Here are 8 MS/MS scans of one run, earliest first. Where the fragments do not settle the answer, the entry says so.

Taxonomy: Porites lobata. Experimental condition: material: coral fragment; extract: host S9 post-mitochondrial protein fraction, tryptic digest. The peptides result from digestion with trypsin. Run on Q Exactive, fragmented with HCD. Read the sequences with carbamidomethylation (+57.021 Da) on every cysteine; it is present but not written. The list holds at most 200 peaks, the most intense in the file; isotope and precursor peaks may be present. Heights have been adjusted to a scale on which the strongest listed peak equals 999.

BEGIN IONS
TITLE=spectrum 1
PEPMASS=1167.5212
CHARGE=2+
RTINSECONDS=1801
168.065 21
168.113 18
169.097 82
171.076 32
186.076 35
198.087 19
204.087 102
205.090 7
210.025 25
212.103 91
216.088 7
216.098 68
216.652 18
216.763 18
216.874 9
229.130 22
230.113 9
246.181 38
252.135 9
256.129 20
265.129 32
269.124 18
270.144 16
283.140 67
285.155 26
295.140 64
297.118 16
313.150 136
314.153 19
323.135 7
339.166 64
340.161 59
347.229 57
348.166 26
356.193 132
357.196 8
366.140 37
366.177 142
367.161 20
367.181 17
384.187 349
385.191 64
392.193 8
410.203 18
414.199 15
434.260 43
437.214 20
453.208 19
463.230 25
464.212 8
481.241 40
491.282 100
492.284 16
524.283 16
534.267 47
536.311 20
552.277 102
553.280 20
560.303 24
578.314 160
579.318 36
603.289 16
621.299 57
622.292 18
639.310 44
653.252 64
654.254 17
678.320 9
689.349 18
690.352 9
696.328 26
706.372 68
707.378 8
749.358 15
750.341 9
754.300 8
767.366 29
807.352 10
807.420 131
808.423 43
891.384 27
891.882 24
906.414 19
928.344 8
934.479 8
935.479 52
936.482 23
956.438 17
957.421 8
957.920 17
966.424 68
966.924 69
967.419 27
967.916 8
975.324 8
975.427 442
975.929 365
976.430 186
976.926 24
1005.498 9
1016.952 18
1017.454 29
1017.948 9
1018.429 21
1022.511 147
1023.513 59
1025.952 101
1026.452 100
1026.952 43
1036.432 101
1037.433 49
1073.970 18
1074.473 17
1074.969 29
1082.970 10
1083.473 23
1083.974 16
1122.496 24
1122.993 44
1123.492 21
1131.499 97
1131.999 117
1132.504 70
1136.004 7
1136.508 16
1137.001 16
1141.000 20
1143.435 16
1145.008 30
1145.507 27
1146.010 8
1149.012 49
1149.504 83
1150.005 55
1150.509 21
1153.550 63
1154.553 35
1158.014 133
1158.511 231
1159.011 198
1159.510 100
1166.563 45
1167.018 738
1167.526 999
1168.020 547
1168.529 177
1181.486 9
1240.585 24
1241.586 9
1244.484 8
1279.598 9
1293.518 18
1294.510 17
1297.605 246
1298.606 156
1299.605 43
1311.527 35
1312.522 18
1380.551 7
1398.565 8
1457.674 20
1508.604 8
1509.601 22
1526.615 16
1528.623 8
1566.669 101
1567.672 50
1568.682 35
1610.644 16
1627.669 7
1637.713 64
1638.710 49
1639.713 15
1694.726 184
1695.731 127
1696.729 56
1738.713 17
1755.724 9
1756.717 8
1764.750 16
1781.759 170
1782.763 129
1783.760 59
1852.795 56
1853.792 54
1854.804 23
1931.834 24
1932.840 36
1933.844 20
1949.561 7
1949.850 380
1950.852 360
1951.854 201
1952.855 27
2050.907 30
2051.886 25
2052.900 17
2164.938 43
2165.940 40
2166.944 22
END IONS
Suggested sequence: unidentified

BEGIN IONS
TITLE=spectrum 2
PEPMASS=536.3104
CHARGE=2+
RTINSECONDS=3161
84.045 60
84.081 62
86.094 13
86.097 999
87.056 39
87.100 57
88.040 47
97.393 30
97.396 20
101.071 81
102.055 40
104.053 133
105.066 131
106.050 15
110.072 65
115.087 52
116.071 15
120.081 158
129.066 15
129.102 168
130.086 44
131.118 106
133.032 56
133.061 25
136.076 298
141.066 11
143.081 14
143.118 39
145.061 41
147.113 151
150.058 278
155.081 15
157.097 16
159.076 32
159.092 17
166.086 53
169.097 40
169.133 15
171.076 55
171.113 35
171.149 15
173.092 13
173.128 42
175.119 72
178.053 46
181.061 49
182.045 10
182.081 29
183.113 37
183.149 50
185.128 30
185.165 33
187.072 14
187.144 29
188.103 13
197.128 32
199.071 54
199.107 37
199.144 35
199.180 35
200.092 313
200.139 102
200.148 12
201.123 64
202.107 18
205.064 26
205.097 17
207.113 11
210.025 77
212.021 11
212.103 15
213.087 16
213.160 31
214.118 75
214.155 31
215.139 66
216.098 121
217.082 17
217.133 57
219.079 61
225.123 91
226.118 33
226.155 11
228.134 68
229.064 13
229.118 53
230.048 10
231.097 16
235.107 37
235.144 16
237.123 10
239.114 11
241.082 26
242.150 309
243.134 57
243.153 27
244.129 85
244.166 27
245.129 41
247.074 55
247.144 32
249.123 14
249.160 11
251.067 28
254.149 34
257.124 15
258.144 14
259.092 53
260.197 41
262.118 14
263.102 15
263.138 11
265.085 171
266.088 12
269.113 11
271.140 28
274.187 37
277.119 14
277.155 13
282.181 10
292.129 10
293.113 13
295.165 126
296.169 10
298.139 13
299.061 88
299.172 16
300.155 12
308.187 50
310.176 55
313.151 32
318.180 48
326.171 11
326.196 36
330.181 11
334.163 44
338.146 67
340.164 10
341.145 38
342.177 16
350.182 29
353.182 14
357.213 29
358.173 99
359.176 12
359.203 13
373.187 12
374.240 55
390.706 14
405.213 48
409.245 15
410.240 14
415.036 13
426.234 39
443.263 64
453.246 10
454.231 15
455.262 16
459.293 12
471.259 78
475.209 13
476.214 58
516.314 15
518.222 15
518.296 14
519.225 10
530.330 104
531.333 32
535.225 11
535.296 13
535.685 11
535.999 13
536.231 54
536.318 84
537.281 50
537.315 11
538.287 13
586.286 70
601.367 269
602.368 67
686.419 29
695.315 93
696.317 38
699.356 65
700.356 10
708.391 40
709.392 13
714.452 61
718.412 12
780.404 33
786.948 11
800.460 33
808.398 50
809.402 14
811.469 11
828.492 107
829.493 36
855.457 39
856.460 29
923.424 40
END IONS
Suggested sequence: SGVNIAGVNLK (secure)
Theoretical neutral mass: 1070.6084 Da
Matched intensity: 33%
Protein match: L-lactate dehydrogenase (PLOB_00032864, A0ABN8NYQ7)
Position in protein: 203-213
Specificity: one end was not made by the enzyme
Marked peaks: Imm-K-NH3 84.081 | Imm-L/I 86.097 | Imm-N 87.056 | Imm-L/I isotope 87.100 | y1-H2O 129.102 | y1-NH3 130.086 | b2 145.061 | y1 147.113 | b3-H2O 226.118 | internal-AGV 228.134 | internal-IAG 242.150 | internal-IAG isotope 243.153 | b3 244.129 | y2 260.197 | internal-GVN 271.140 | internal-NIA 299.172 | b4-H2O 340.164 | b4-NH3 341.145 | internal-AGVN 342.177 | y3-NH3 357.213 | b4 358.173 | b4 isotope 359.176 | y3 374.240 | a5 443.263 | b5-H2O 453.246 | b5-NH3 454.231 | b5 471.259 | y5 530.330 | y5 isotope 531.333 | y6 601.367 | y6 isotope 602.368 | y7 714.452 | y8-NH3 811.469 | y8 828.492 | y8 isotope 829.493

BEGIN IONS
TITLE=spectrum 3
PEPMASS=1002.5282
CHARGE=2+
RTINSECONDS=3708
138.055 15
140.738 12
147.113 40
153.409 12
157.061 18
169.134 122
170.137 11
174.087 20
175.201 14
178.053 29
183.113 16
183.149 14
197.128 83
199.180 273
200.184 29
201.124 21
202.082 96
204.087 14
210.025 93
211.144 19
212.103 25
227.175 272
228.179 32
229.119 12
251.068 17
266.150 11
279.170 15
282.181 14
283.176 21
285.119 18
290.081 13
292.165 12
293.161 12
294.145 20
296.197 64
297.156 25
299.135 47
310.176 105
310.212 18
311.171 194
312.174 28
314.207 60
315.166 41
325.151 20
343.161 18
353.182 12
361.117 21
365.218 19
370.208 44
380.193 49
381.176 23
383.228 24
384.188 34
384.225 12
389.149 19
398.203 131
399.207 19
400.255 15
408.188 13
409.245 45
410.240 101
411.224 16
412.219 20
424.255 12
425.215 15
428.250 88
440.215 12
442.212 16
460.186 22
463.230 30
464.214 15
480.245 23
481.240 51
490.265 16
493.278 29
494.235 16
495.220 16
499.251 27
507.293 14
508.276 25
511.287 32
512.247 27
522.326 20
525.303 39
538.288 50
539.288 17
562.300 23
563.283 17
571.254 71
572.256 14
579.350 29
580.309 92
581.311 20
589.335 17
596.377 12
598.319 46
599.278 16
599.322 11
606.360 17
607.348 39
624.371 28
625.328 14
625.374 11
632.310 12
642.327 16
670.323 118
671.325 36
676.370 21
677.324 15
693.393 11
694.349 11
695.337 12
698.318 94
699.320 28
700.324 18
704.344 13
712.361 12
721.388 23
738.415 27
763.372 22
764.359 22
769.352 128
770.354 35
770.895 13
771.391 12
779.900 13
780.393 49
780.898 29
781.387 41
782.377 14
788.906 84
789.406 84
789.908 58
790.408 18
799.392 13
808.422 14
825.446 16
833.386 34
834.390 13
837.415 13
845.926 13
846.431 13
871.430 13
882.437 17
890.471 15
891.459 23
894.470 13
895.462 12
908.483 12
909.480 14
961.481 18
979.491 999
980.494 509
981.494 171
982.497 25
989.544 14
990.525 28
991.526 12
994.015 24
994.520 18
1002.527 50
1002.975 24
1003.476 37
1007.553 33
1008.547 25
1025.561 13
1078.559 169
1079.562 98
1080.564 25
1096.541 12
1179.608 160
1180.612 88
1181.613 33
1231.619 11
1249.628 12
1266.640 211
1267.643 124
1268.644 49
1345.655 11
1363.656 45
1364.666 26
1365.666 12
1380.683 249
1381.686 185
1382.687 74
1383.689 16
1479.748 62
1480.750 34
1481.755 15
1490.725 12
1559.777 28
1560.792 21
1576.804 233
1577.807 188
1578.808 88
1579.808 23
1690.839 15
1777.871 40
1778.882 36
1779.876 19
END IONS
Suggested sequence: IISNPVNSTVPIACEVYK (secure)
Theoretical neutral mass: 2003.0398 Da
Matched intensity: 82%
Protein match: Malate dehydrogenase (PLOB_00047533, A0ABN8PVY9)
Position in protein: 141-158
Specificity: one end was not made by the enzyme
Marked peaks: y1 147.113 | internal-PV-CO 169.134 | internal-PV-CO isotope 170.137 | internal-SN-CO 174.087 | internal-IS-H2O 183.113 | internal-PI-CO 183.149 | internal-PV 197.128 | a2 199.180 | a2 isotope 200.184 | internal-IS 201.124 | internal-SN 202.082 | internal-PI 211.144 | internal-NP 212.103 | b2 227.175 | b2 isotope 228.179 | internal-EV 229.119 | internal-PIA 282.181 | internal-CE 290.081 | y2-H2O 292.165 | b3-H2O 296.197 | internal-ISN-H2O 297.156 | internal-SNP 299.135 | y2 310.176 | internal-VPI 310.212 | internal-NPV 311.171 | internal-NPV isotope 312.174 | b3 314.207 | internal-ISN 315.166 | internal-ACE 361.117 | internal-CEV 389.149 | internal-SNPV 398.203 | internal-SNPV isotope 399.207 | a4 400.255 | y3 409.245 | b4-H2O 410.240 | b4-NH3 411.224 | internal-ISNP 412.219 | internal-NPVN 425.215 | b4 428.250 | internal-PIAC 442.212 | internal-ACEV 460.186 | internal-PVNST 499.251 | b5-H2O 507.293 | b5-NH3 508.276 | b5 525.303 | y4 538.288 | y4 isotope 539.288 | internal-PIACE 571.254 | internal-PIACE isotope 572.256 | a6 596.377 | internal-PVNSTV 598.319 | internal-PVNSTV isotope 599.322 | b6-H2O 606.360 | b6-NH3 607.348 | b6 624.371 | b6 isotope 625.374 | internal-PIACEV 670.323 | internal-PIACEV isotope 671.325 | y5 698.318 | y5 isotope 699.320 | y5 2nd isotope 700.324 | b7-NH3 721.388 | b7 738.415 | y6 769.352 | y6 isotope 770.354 | y14-H2O++ 779.900 | y14-NH3++ 780.393 | y14-NH3++ isotope 780.898 | y14++ 788.906 | y14++ isotope 789.406 | y14++ 2nd isotope 789.908 | y14++ 3rd isotope 790.408 | b8-NH3 808.422 | b8 825.446 | y15-NH3++ 837.415 | y15++ 845.926 | y15++ isotope 846.431 | y7 882.437 | b9-H2O 908.483 | b9-H2O isotope 909.480 | y8-H2O 961.481 | y8 979.491 | y8 isotope 980.494 | y8 2nd isotope 981.494 | y8 3rd isotope 982.497 | precursor-NH3++ 994.015 | precursor-NH3++ isotope 994.520 | precursor++ 1002.527 | b10-H2O 1007.553 | b10 1025.561 | y9 1078.559 | y9 isotope 1079.562 | y9 2nd isotope 1080.564 | y10 1179.608 | y10 isotope 1180.612 | y10 2nd isotope 1181.613 | y11 1266.640 | y11 isotope 1267.643 | y11 2nd isotope 1268.644 | y12-NH3 1363.656 | y12-NH3 isotope 1364.666 | y12-NH3 2nd isotope 1365.666 | y12 1380.683 | y12 isotope 1381.686 | y12 2nd isotope 1382.687 | y12 3rd isotope 1383.689 | y13 1479.748 | y13 isotope 1480.750 | y13 2nd isotope 1481.755 | y14-NH3 1559.777 | y14-NH3 isotope 1560.792 | y14 1576.804 | y14 isotope 1577.807 | y14 2nd isotope 1578.808 | y14 3rd isotope 1579.808 | y15 1690.839 | y16 1777.871 | y16 isotope 1778.882 | y16 2nd isotope 1779.876

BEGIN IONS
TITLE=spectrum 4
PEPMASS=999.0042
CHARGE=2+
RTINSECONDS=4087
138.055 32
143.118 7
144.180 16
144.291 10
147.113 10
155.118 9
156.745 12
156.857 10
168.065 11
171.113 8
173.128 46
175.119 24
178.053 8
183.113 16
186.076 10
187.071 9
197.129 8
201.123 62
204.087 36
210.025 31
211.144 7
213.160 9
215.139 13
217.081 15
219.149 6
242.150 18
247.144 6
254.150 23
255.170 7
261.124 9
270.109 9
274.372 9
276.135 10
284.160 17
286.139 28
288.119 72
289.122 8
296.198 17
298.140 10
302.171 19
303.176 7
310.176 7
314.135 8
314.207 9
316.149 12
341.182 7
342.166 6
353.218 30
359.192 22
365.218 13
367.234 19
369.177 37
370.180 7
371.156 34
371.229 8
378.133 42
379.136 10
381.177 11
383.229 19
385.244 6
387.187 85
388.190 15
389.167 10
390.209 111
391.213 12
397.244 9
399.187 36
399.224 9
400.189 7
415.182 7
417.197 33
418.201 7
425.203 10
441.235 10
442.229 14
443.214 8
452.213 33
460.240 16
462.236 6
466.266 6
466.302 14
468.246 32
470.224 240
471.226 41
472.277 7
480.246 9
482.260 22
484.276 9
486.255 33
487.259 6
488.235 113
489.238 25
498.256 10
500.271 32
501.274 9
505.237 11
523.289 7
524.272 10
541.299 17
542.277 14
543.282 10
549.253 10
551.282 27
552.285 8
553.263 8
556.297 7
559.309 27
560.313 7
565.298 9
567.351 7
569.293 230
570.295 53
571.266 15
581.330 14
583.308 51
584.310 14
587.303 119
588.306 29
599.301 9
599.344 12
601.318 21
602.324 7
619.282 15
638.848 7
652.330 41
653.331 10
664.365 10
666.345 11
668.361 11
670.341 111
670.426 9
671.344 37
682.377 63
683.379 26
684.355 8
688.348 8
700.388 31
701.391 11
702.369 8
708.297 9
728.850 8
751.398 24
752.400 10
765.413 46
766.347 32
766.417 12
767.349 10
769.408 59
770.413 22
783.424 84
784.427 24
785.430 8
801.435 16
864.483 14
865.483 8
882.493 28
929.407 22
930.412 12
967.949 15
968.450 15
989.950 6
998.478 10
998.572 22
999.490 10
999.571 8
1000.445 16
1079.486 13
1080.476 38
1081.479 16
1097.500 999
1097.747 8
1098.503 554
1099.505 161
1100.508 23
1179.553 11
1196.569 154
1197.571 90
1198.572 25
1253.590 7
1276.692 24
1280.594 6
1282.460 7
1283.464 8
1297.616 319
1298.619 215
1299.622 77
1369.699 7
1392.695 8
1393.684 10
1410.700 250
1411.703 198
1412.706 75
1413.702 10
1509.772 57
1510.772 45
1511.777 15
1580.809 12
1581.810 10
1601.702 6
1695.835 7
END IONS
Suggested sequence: none found

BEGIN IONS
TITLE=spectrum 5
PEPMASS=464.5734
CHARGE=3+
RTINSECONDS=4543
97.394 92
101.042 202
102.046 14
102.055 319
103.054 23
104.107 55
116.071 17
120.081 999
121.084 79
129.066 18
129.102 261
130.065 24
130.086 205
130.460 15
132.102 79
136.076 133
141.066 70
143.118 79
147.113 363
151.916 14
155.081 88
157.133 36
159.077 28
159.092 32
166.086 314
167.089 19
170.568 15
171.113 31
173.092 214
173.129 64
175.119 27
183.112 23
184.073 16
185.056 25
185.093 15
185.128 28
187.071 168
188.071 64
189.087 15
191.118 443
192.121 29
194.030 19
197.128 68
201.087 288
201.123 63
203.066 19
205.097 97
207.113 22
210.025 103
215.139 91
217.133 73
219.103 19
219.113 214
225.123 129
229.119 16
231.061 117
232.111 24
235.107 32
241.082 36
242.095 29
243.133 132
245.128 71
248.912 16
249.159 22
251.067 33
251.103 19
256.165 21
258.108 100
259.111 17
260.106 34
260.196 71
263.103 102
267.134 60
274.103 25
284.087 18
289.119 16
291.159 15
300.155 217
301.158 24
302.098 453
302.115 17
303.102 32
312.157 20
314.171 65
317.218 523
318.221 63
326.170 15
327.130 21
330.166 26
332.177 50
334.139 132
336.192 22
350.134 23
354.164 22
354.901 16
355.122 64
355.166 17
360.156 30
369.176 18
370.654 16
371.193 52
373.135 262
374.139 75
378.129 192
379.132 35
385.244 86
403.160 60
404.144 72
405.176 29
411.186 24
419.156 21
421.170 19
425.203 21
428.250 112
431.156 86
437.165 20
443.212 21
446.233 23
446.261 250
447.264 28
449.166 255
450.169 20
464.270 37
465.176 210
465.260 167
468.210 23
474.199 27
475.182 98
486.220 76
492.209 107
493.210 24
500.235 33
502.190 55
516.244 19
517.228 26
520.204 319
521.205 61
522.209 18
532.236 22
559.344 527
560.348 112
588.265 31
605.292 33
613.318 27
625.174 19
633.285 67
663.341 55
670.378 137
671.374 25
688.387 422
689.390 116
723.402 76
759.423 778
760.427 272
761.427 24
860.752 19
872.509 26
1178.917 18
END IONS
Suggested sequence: none found

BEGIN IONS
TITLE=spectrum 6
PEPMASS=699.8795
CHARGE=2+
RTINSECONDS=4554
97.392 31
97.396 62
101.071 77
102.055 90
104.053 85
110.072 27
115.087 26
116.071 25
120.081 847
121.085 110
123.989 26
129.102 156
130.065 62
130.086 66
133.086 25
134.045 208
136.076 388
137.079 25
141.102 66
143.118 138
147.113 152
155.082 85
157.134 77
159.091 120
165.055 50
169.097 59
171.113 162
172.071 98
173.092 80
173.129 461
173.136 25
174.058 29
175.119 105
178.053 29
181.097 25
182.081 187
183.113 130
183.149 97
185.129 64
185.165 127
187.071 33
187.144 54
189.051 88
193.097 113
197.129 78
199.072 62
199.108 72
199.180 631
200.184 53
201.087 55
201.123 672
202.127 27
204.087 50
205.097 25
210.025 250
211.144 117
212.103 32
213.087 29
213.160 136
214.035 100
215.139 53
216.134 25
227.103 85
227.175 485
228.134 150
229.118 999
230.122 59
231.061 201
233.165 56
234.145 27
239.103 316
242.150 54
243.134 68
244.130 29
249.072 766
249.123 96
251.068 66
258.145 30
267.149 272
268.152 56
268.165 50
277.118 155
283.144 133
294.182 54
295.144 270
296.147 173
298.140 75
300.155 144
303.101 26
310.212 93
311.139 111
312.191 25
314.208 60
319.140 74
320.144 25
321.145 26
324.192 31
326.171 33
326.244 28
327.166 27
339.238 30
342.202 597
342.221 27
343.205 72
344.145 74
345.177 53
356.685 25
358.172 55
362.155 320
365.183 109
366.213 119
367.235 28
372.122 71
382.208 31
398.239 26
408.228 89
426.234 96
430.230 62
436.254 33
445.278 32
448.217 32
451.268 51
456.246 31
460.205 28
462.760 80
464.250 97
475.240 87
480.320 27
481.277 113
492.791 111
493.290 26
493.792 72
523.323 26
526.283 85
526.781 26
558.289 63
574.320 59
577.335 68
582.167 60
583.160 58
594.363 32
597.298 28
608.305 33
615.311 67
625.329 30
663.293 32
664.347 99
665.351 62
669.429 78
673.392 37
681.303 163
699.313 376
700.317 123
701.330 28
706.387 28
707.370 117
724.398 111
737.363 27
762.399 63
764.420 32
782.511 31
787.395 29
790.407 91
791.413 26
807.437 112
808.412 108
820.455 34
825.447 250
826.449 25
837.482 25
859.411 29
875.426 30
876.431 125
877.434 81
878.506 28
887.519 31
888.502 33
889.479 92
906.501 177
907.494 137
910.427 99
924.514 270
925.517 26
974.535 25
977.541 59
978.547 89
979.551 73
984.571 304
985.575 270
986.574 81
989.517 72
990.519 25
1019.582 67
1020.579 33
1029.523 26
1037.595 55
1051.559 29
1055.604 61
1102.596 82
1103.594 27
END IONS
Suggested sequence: TVSGVNGPLVILDD (secure)
Theoretical neutral mass: 1397.7402 Da
Matched intensity: 25%
Protein match: Vacuolar proton pump subunit B (PLOB_00002957, A0ABN8N7R8)
Position in protein: 32-45
Specificity: one end was not made by the enzyme
Marked peaks: y1 134.045 | a2 173.129 | b2-H2O 183.113 | b2 201.123 | b2 isotope 202.127 | y2-H2O 231.061 | internal-VSG 244.130 | y2 249.072 | internal-GPL 268.165 | internal-PLV 310.212 | internal-LVI 326.244 | b4-H2O 327.166 | internal-ILD 342.202 | internal-ILD isotope 343.205 | y3-H2O 344.145 | b4 345.177 | internal-SGVN 358.172 | y3 362.155 | internal-GPLV 367.235 | internal-NGPL 382.208 | b5-H2O 426.234 | y4 475.240 | b6 558.289 | b7-H2O 597.298 | b7 615.311 | b9-H2O 807.437 | b9 825.447 | b9 isotope 826.449 | b10-H2O 906.501 | b10 924.514 | b10 isotope 925.517 | b11-H2O 1019.582 | b11-H2O isotope 1020.579 | b11 1037.595

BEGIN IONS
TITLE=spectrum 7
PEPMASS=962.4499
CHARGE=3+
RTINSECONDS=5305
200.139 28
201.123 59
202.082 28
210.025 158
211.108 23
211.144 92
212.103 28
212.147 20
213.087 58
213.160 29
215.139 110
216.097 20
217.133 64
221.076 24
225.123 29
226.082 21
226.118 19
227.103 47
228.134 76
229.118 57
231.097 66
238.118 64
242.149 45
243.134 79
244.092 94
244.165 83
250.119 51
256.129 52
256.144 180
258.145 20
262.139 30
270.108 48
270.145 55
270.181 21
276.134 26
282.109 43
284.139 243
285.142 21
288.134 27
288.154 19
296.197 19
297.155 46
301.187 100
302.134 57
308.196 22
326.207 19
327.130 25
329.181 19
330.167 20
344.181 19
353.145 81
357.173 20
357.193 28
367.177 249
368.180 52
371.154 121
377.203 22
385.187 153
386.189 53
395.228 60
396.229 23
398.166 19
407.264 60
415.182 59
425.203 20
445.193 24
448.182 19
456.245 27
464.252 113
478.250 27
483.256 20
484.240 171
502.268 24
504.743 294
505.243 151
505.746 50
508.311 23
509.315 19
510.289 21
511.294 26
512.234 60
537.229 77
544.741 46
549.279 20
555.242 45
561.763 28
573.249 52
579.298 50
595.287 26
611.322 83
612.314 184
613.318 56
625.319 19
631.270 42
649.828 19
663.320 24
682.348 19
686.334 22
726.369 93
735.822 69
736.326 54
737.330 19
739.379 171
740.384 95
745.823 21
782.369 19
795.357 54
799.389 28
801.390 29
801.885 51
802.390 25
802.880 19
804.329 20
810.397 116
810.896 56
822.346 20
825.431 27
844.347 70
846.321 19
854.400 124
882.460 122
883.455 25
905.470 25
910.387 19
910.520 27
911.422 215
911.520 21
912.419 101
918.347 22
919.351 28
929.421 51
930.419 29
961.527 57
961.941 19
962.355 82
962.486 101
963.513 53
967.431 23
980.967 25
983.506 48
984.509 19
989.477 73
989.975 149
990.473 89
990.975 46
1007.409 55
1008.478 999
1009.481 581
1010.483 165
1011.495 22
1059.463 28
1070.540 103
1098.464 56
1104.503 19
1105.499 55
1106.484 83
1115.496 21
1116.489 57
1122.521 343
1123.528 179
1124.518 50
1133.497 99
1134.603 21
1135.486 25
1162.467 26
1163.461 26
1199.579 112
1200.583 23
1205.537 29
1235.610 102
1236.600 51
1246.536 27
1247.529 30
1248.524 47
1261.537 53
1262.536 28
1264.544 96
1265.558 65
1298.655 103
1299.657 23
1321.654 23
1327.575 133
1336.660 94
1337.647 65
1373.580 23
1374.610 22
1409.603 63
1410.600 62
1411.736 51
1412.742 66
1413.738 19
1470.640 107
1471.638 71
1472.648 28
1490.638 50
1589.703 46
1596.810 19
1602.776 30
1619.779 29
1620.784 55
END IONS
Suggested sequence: ELENSLNEFGMPWTLNPGDGAFYGPK via the M+2 peak (secure)
Theoretical neutral mass: 2882.3221 Da
Matched intensity: 56%
Protein match: threonine--tRNA ligase (PLOB_00036214, A0ABN8P617)
Position in protein: 531-556
Marked peaks: internal-LN-CO 200.139 | internal-SL 201.123 | internal-NS 202.082 | internal-NP 212.103 | a2 215.139 | internal-EN-CO 216.097 | b2-H2O 225.123 | internal-EN-H2O 226.082 | internal-LN 228.134 | b2 243.134 | internal-EN 244.092 | y2 244.165 | internal-PW-CO 256.144 | internal-PGD 270.108 | internal-GAF 276.134 | internal-PW 284.139 | internal-PW isotope 285.142 | internal-WT 288.134 | y3 301.187 | internal-PGDG 327.130 | internal-TLN 329.181 | a3 344.181 | internal-PWT-H2O 367.177 | internal-PWT-H2O isotope 368.180 | internal-PWT 385.187 | internal-PWT isotope 386.189 | internal-PGDGA 398.166 | internal-MPW 415.182 | internal-NEFG 448.182 | y4 464.252 | y10++ 504.743 | y10++ isotope 505.243 | y10++ 2nd isotope 505.746 | b5-H2O 555.242 | y11++ 561.763 | b5 573.249 | y5 611.322 | internal-PWTLN 612.314 | internal-PWTLN isotope 613.318 | y6 682.348 | b6 686.334 | y7 739.379 | y7 isotope 740.384 | b7-H2O 782.369 | y15-H2O++ 801.390 | y15-NH3++ 801.885 | y15-NH3++ isotope 802.390 | y15++ 810.397 | y15++ isotope 810.896 | y8 854.400 | y9 911.422 | y9 isotope 912.419 | b8 929.421 | b8 isotope 930.419 | y10 1008.478 | y10 isotope 1009.481 | y10 2nd isotope 1010.483 | y10 3rd isotope 1011.495 | b9-NH3 1059.463 | y11-H2O 1104.503 | y11-NH3 1105.499 | b10-H2O 1115.496 | b10-NH3 1116.489 | y11 1122.521 | y11 isotope 1123.528 | b10 1133.497 | y22++ 1199.579 | y12 1235.610 | b11-H2O 1246.536 | b11-NH3 1247.529 | b11-NH3 isotope 1248.524 | b11 1264.544 | y13 1336.660 | y15-NH3 1602.776 | y15 1619.779 | y15 isotope 1620.784

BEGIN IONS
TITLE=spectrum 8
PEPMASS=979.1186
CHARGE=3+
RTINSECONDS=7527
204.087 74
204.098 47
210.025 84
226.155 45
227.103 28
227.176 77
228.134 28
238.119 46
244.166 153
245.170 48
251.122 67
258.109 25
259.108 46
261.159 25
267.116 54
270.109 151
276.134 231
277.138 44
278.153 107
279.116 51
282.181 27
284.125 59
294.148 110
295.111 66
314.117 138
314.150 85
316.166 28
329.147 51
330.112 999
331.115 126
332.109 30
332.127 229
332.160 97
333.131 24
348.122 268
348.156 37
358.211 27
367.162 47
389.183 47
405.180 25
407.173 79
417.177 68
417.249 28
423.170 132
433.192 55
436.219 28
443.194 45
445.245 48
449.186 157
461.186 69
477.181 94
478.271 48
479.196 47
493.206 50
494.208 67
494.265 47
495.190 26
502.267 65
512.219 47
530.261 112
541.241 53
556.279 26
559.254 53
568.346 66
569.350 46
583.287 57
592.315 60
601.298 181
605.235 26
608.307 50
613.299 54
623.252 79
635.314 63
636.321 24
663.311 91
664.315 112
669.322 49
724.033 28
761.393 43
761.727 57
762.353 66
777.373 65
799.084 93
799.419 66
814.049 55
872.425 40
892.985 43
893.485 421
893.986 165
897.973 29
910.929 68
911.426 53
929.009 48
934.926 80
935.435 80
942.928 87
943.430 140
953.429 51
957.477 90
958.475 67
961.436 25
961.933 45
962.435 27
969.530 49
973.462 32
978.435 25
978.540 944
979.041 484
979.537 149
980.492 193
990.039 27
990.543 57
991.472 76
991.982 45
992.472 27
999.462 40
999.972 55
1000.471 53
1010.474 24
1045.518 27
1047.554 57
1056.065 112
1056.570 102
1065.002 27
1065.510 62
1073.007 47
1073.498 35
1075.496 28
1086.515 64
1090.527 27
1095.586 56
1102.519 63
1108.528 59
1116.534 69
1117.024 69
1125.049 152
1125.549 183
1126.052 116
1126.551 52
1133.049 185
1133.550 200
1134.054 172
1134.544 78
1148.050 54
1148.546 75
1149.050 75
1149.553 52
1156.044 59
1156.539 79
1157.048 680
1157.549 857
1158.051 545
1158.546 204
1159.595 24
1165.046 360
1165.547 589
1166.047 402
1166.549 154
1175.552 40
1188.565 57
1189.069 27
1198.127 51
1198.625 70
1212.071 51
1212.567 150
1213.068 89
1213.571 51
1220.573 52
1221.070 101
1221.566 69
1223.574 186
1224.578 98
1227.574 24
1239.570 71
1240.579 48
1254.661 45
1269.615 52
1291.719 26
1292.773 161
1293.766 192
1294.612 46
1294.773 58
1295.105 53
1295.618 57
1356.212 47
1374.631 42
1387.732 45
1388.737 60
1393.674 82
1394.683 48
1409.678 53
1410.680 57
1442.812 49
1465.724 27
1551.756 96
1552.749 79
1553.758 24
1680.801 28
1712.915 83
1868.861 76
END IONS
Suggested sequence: EAM(+15.99)FQPSFLGMESAGIHETTYNSIMK (secure)
Theoretical neutral mass: 2934.3238 Da
Matched intensity: 36%
Specificity: one end was not made by the enzyme
Marked peaks: y2 278.153 | b3-CH4SO 284.125 | internal-PSF-H2O 314.150 | b3-H2O 330.112 | b3-H2O isotope 331.115 | internal-PSF 332.160 | b3 348.122 | internal-M(+15.99)FQ 423.170 | internal-PSFL 445.245 | b4-H2O 477.181 | y4 478.271 | internal-AM(+15.99)FQ 494.208 | b4 495.190 | internal-PSFLG 502.267 | b5-CH4SO 559.254 | y5 592.315 | b5-H2O 605.235 | b5 623.252 | y17++ 934.926 | y17++ isotope 935.435 | y8 957.477 | y8 isotope 958.475 | y18++ 991.472 | y18++ isotope 991.982 | y19++ 1065.002 | y19++ isotope 1065.510 | y9 1086.515 | y20++ 1108.528 | y21-H2O++ 1148.050 | y21-H2O++ isotope 1148.546 | y21-H2O++ 2nd isotope 1149.050 | y21-H2O++ 3rd isotope 1149.553 | y21++ 1157.048 | y21++ isotope 1157.549 | y21++ 2nd isotope 1158.051 | y21++ 3rd isotope 1158.546 | y22-H2O++ 1212.071 | y22-NH3++ 1212.567 | y22-NH3++ isotope 1213.068 | y22-NH3++ 2nd isotope 1213.571 | y22++ 1221.070 | y22++ isotope 1221.566 | y10 1223.574 | y10 isotope 1224.578 | y23++ 1294.612 | y23++ isotope 1295.105 | y23++ 2nd isotope 1295.618 | y12 1393.674 | y12 isotope 1394.683 | y14 1551.756 | y14 isotope 1552.749 | y14 2nd isotope 1553.758 | y15 1680.801 | y17 1868.861